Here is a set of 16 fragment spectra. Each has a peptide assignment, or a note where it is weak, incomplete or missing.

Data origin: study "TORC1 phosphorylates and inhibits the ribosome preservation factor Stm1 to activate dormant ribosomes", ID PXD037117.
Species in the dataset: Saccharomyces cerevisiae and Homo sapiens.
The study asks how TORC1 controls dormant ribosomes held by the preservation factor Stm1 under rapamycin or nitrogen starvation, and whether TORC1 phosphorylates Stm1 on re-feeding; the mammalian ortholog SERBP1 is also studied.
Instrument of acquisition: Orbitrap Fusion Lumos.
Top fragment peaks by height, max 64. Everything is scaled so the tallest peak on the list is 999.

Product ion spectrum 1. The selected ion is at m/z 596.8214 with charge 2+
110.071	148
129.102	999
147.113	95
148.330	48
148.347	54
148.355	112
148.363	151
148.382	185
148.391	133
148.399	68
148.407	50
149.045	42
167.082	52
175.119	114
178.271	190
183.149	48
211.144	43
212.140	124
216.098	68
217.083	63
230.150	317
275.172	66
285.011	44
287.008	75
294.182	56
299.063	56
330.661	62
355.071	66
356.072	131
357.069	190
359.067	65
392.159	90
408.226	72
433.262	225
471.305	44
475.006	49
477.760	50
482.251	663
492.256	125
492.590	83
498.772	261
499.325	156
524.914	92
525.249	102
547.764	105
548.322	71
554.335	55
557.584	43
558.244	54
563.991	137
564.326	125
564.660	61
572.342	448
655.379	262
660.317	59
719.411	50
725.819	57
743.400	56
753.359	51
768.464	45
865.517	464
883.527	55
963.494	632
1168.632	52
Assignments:
147.113 y1 +K
275.172 y3 +GA
572.342 y6 +PSI
753.359 y7 +T(ph)
963.494 y9 +PL
482.251 y9++
230.150 b2 +TK
129.102 y1-H2O
554.335 y6-H2O
655.379 y7-H3PO4
768.464 y8-H3PO4
865.517 y9-H3PO4
433.262 y9-H3PO4++
212.140 b2-H2O
392.159 internal-PLT(ph)
Proposed peptides:
* TKPLT(ph)PSIGAK, confident, 98%
Calculated mass: 1191.6264 Da; Residues whose order the peaks leave open: T1-K2, P3-L4, P6-I8, G9-A10

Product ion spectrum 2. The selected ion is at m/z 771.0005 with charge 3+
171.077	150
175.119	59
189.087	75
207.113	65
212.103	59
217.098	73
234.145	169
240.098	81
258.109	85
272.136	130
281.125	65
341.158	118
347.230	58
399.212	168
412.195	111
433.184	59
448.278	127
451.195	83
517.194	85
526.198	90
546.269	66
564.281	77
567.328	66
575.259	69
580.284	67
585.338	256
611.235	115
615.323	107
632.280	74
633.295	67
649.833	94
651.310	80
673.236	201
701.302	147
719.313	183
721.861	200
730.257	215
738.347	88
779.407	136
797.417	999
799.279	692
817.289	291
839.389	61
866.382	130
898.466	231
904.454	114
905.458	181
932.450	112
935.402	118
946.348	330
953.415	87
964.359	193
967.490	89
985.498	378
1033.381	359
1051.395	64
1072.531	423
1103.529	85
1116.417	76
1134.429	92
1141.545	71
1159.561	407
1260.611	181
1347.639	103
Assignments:
234.145 y2 +SK
347.230 y3 +L
448.278 y4 +T
585.338 y5 +H
797.417 y7 +PD
399.212 y7++
898.466 y8 +T
985.498 y9 +S
1072.531 y10 +S
1159.561 y11 +S
580.284 y11++
1260.611 y12 +T
1347.639 y13 +S
272.136 b2 +RD
673.236 b5 +S(ph)AY
730.257 b6 +G
817.289 b7 +S
964.359 b8 +F
1051.395 b9 +S
526.198 b9++
567.328 y5-H2O
779.407 y7-H2O
967.490 y9-H2O
1141.545 y11-H2O
341.158 b3-H3PO4
412.195 b4-H3PO4
575.259 b5-H3PO4
632.280 b6-H3PO4
719.313 b7-H3PO4
799.279 b7-H2O
866.382 b8-H3PO4
946.348 b8-H2O
953.415 b9-H3PO4
1033.381 b9-H2O
517.194 b9-H2O++
1134.429 b10-H2O
611.235 b11-H2O++
738.347 prec-H3PO4+++
171.077 internal-ST-H2O
189.087 internal-ST
451.195 internal-TPDH
564.281 internal-PDHTL
651.310 internal-PDHTLS
Proposed peptides:
* RDS(ph)AYGSFSTSSSTPDHTLSK, confident, 99%
Calculated mass: 2309.9801 Da; Residues whose order the peaks leave open: R1-D2, S3-Y5, P15-D16, S20-K21

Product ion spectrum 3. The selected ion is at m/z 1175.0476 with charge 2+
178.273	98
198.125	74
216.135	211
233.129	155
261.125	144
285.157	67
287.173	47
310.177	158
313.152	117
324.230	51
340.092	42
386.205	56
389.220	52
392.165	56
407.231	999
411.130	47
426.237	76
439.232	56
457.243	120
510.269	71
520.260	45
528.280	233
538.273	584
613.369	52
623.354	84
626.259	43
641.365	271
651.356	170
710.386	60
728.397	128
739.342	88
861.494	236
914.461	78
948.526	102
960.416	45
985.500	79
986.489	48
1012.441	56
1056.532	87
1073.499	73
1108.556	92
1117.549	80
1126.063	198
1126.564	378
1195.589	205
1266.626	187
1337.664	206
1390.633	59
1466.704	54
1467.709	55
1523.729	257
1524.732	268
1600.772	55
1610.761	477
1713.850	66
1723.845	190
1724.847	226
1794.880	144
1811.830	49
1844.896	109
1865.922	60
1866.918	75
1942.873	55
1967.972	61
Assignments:
310.177 y2 +YK
407.231 y3 +P
538.273 y4 +M
651.356 y5 +I
861.494 y7 +PI
948.526 y8 +S
1108.556 y9 +C(cam)
1195.589 y10 +S
1266.626 y11 +A
1337.664 y12 +A
1466.704 y13 +E
1523.729 y14 +G
1610.761 y15 +S
1723.845 y16 +L
1794.880 y17 +A
1865.922 y18 +A
216.135 b2 +SK
626.259 b6
739.342 b7 +L
1012.441 b10 +SGE
1811.830 b18
1942.873 b19 +M
389.220 y3-H2O
520.260 y4-H2O
198.125 b2-H2O
285.157 b3-H3PO4
386.205 b4-H3PO4
457.243 b5-H3PO4
528.280 b6-H3PO4
641.365 b7-H3PO4
728.397 b8-H3PO4
914.461 b10-H3PO4
985.500 b11-H3PO4
1056.532 b12-H3PO4
1390.633 b15-H3PO4
1600.772 b17-H3PO4
1713.850 b18-H3PO4
1844.896 b19-H3PO4
1126.063 prec-H3PO4++
233.129 internal-PY-CO
261.125 internal-PY
324.230 internal-PII
340.092 internal-S(ph)TA
392.165 internal-MPY
411.130 internal-S(ph)TAA
986.489 b11-H3PO4 13C
1126.564 prec-H3PO4++ 13C
1467.709 y13 13C
1524.732 y14 13C
1724.847 y16 13C
1866.918 y18 13C
Proposed peptides:
* SKS(ph)TAALSGEAASC(cam)SPIIMPYK, likely, 80%
* SKST(ph)AALSGEAASC(cam)SPIIMPYK, unlikely, 15%
The fragments leave the site open.

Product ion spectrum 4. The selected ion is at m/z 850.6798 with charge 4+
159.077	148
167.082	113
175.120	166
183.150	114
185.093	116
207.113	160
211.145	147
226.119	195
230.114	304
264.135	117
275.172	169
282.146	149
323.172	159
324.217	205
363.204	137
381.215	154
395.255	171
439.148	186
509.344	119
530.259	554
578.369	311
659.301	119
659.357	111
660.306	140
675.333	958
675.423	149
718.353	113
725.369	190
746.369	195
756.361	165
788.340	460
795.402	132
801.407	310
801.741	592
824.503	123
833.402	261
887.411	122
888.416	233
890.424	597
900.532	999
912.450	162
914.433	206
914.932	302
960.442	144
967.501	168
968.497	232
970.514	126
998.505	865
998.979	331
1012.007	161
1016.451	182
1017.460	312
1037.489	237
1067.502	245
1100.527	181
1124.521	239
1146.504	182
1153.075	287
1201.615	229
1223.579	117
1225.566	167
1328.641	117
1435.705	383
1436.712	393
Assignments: no ion series assigned
Proposed peptides: unknown

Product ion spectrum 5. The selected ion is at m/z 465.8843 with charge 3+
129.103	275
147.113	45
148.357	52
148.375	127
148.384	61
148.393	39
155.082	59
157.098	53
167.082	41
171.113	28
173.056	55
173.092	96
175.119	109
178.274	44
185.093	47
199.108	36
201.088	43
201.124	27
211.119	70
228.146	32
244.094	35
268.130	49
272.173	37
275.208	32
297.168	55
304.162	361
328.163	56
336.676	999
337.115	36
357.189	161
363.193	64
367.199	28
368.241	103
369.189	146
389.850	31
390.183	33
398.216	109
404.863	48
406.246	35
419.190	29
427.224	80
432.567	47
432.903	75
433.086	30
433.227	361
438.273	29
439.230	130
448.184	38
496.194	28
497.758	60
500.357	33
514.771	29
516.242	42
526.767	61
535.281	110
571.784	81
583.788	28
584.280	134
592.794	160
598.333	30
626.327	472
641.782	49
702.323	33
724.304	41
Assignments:
175.119 y1 +R
304.162 y2 +E
419.190 y3 +D
336.676 y5++ +PR
389.850 y9+++
641.782 y10++ +D
724.304 b6
328.163 y5-NH3++
535.281 y9-H3PO4++
592.794 y10-H3PO4++
268.130 b3-H2O
626.327 b6-H3PO4
497.758 b9-H3PO4++
201.124 a2
433.227 prec-H3PO4+++
173.056 internal-DG
369.189 internal-PRD
496.194 internal-GTRT(ph)
390.183 y9+++ 13C
Proposed peptides:
* IDGTRT(ph)PRDER, likely, 80%
* IDGT(ph)RTPRDER, unlikely, 15%
The fragments leave the site open.

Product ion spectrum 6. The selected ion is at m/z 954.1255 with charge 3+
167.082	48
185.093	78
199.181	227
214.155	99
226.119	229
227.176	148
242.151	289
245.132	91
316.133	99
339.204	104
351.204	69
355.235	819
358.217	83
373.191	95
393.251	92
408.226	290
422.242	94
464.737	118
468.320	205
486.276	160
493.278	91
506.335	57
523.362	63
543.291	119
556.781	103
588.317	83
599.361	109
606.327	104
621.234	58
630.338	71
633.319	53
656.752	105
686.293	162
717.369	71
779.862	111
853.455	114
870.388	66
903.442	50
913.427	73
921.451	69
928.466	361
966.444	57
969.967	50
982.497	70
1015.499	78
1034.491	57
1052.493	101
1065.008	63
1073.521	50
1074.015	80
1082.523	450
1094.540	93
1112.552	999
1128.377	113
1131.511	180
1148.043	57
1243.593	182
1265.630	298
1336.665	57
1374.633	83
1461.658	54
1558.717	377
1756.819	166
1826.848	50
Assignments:
351.204 y3 +GFK
422.242 y4 +A
493.278 y5 +A
630.338 y6 +H
717.369 y7 +S
928.466 y9 +PN
464.737 y9++
1015.499 y10 +S
1112.552 y11 +P
556.781 y11++
1243.593 y12 +M
1374.633 y13 +M
1461.658 y14 +S
1558.717 y15 +P
779.862 y15++
1756.819 y17 +PT
1131.511 y21++
227.176 b2 +IL
355.235 b3 +Q
468.320 b4 +L
599.361 b5 +M
1094.540 y11-H2O
913.427 y18-H3PO4++
969.967 y19-H3PO4++
1082.523 y21-H3PO4++
1148.043 y22-H3PO4++
199.181 a2
167.082 internal-PS-H2O
185.093 internal-PS
214.155 internal-LQ-CO
226.119 internal-PQ
242.151 internal-LQ
245.132 internal-LM
316.133 internal-PSM
339.204 internal-PQL
373.191 internal-QLM
486.276 internal-LQLM
Proposed peptides:
* ILQLMPQLS(ph)PTPSMMPSPNSHAAGFK, probable, 95%
Calculated mass: 2859.3523 Da; Residues whose order the peaks leave open: P6-S9, P10-T11, P18-N19, G24-K26

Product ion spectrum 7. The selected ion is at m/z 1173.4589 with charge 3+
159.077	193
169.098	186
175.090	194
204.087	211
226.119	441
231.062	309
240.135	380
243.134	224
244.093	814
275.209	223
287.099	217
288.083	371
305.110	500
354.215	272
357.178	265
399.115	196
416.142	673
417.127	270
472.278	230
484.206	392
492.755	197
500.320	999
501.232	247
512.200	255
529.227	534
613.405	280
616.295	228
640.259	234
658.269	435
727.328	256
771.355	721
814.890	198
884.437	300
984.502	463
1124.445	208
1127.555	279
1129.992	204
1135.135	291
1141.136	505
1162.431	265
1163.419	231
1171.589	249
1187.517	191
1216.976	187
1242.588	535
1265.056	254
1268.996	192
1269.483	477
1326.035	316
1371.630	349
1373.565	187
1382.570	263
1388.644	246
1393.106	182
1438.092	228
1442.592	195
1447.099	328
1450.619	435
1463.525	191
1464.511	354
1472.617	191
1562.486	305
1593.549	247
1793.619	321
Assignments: no ion series assigned
Proposed peptides: not identified

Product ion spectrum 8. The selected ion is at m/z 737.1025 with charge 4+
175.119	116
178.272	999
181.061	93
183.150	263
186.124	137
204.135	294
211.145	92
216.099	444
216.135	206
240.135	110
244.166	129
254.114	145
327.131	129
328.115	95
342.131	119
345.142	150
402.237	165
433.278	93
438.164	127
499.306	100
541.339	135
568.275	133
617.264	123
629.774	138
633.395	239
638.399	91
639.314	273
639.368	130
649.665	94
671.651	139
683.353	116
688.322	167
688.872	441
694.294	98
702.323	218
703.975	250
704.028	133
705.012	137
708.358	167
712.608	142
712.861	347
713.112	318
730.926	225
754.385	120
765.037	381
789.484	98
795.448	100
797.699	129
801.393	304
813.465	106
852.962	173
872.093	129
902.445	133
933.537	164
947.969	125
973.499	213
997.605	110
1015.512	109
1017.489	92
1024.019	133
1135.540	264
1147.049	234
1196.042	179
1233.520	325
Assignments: no ion series assigned
Proposed peptides: unknown

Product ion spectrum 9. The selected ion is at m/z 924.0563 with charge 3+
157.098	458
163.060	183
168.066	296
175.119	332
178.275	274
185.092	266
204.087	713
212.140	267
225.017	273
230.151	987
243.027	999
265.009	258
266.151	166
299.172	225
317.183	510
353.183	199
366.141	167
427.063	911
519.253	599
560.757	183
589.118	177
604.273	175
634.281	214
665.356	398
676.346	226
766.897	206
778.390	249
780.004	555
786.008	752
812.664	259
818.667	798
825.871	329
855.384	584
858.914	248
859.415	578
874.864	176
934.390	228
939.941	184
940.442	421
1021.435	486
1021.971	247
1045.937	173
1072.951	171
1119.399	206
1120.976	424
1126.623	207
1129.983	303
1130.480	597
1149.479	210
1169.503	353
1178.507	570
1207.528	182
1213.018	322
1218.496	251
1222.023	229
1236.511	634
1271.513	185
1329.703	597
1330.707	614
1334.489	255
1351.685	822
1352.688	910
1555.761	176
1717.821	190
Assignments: no ion series assigned
Proposed peptides: no reliable match

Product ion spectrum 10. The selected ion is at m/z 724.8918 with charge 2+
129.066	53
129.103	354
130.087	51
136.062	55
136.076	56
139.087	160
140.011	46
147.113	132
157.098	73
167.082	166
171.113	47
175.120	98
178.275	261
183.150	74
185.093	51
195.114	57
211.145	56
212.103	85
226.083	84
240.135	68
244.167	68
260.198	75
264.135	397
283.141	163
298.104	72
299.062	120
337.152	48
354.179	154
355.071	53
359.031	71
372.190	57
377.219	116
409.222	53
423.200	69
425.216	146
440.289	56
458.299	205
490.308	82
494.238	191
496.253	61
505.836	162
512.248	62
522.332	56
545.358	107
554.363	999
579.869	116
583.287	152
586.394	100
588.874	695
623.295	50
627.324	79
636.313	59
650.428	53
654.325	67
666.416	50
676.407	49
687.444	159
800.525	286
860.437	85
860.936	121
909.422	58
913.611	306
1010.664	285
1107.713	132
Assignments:
147.113 y1 +K
260.198 y2 +L
458.299 y4 +PT
586.394 y5 +K
687.444 y6 +T
800.525 y7 +L
913.611 y8 +I
1010.664 y9 +P
505.836 y9++
1107.713 y10 +P
554.363 y10++
496.253 b9++
129.103 y1-H2O
130.087 y1-NH3
440.289 y4-H2O
545.358 y10-H2O++
588.874 y11-H3PO4++
183.150 internal-PI-CO
195.114 internal-PP
211.145 internal-PI
522.332 internal-PPILT
650.428 internal-PPILTK
Proposed peptides:
* SSS(ph)PPILTKPTLK, likely, 80%
* S(ph)SSPPILTKPTLK, unlikely, 10%
* SS(ph)SPPILTKPTLK, unlikely, 5%
The fragments leave the site open.

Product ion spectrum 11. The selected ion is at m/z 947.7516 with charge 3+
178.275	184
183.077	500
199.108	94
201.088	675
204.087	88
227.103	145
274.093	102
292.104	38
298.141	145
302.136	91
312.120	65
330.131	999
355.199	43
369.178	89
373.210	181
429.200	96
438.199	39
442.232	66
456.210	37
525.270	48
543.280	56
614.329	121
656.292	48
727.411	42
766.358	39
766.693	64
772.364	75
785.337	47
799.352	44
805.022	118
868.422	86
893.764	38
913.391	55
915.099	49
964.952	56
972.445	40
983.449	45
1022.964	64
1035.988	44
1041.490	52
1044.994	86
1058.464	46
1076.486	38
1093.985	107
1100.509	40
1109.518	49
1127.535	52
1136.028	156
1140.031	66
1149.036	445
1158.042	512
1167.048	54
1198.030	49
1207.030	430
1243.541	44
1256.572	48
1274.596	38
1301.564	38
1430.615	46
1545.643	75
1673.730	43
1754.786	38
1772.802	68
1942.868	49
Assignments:
373.210 y3 +PEK
868.422 y7
983.449 y8 +D
1243.541 y10 +ME
1058.464 y18++
1093.985 y19++ +A
1207.030 y21++ +PE
1256.572 y22++ +V
201.088 b2 +(ac)-SA
330.131 b3 +E
429.200 b4 +V
355.199 y3-H2O
442.232 y4-H3PO4
543.280 y5-H3PO4
1274.596 y11-H3PO4
1044.994 y19-H3PO4++
1109.518 y20-H3PO4++
1158.042 y21-H3PO4++
1198.030 y21-H2O++
183.077 b2-H2O
312.120 b3-H2O
302.136 a3
915.099 prec-H3PO4+++
199.108 internal-PE-CO
227.103 internal-PE
298.141 internal-PEA
369.178 internal-PEAA
456.210 internal-PEAAS
Proposed peptides:
* (ac)-SAEVPEAASAEEQKEMEDKVTS(ph)PEK, probable, 95%
Calculated mass: 2840.2311 Da; Residues whose order the peaks leave open: S1-A2, P5-E6, A8-E15, M16-E17, K19-S22, P23-K25

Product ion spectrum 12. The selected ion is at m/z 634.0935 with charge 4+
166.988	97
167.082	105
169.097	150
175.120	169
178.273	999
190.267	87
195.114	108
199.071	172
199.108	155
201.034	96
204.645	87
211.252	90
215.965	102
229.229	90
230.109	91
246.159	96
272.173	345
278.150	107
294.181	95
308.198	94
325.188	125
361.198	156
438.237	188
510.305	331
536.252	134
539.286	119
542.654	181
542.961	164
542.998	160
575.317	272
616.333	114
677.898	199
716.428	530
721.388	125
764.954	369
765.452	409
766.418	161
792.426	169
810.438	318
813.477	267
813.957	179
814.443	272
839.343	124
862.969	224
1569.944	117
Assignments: no ion series assigned
Proposed peptides: unidentified

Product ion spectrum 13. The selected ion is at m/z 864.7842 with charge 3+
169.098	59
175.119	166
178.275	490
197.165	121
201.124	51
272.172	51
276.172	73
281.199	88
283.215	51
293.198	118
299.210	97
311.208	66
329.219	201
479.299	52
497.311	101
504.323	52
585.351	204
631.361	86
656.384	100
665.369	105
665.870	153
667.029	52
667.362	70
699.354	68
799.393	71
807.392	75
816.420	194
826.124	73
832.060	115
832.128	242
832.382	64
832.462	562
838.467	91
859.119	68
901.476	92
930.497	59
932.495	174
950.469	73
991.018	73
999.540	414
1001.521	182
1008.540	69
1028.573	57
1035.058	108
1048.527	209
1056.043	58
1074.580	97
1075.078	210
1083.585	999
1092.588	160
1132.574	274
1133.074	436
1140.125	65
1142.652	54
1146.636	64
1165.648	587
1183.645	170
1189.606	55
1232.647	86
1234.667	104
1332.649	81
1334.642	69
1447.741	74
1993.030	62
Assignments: no ion series assigned
Proposed peptides: unidentified

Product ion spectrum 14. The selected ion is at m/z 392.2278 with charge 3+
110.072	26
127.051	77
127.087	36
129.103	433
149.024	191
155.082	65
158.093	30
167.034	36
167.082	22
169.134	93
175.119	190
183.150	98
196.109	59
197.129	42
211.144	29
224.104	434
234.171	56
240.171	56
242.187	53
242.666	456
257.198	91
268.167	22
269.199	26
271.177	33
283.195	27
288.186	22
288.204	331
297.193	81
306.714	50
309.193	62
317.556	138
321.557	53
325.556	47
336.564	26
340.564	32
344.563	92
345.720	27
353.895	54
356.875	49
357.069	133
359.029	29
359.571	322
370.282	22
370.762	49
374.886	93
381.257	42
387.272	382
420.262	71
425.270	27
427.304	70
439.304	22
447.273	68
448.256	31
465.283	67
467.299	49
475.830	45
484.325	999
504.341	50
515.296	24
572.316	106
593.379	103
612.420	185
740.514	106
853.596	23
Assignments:
175.119 y1 +R
288.204 y2 +L
387.272 y3 +V
484.325 y4 +P
242.666 y4++
612.420 y5 +K
306.714 y5++
740.514 y6 +K
370.762 y6++
853.596 y7 +I
427.304 y7++
475.830 y8++ +P
317.556 y8+++
504.341 y9++ +G
336.564 y9+++
158.093 y1-NH3
271.177 y2-NH3
467.299 y4-NH3
127.051 b2-H3PO4
224.104 b3-H3PO4
465.283 b5-H3PO4
593.379 b6-H3PO4
297.193 b6-H3PO4++
345.720 b7-H3PO4++
359.571 prec-H3PO4+++
127.087 internal-GP-CO
155.082 internal-GP
169.134 internal-PV-CO
183.150 internal-PI-CO
197.129 internal-PV
211.144 internal-PI
242.187 internal-IK
257.198 internal-KK
268.167 internal-GPI
370.282 internal-IKK
Proposed peptides:
* S(ph)GPIKKPVLR, confident, 99%
Calculated mass: 1173.6635 Da; Residues whose order the peaks leave open: none

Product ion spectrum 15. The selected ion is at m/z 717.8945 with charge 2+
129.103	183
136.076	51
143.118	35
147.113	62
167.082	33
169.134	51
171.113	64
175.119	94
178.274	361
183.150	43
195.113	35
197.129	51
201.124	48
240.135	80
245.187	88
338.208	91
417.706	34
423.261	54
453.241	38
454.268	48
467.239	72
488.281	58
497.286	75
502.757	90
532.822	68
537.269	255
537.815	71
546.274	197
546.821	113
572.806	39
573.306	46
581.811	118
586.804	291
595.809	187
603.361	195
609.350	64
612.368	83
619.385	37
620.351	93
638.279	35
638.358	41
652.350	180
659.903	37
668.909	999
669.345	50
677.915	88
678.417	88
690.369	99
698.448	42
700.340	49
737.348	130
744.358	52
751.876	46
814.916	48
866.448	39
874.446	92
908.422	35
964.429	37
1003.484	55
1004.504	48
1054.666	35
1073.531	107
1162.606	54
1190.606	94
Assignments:
245.187 y2 +LI
698.448 y7
1054.666 y10 +TRV
638.279 b5
737.348 b6 +V
417.706 b7++ +P
467.239 b8++ +V
1004.504 b9 +A
502.757 b9++
546.274 b10++ +S
1190.606 b11 +V
595.809 b11++
652.350 b12++ +L
1073.531 b10-H2O
497.286 b10-H3PO4++
537.269 b10-H2O++
546.821 b11-H3PO4++
586.804 b11-H2O++
603.361 b12-H3PO4++
1162.606 a11
668.909 prec-H3PO4++
143.118 internal-VA-CO
169.134 internal-VP-CO
171.113 internal-VA
197.129 internal-VP
454.268 internal-PVASV
Proposed peptides:
* GRS(ph)TRVPVASVLI, probable, 90%
* GRST(ph)RVPVASVLI, unlikely, 10%
The fragments leave the site open.
Calculated mass: 1433.7756 Da; Residues whose order the peaks leave open: G1-S3, T4-R5

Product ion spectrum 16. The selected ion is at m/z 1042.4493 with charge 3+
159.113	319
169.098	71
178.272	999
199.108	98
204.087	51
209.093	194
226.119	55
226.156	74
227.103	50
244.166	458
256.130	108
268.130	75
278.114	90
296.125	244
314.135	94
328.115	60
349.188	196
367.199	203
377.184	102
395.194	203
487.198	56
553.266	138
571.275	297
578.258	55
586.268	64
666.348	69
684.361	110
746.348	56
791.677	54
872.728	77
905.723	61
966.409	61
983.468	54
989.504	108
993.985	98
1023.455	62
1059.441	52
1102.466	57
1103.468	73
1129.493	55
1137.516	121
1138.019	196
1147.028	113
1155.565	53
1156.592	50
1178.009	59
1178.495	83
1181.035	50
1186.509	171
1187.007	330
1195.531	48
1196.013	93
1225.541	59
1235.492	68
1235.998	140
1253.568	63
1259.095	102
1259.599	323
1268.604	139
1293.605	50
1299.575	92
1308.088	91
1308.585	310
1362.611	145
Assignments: no ion series assigned
Proposed peptides: unknown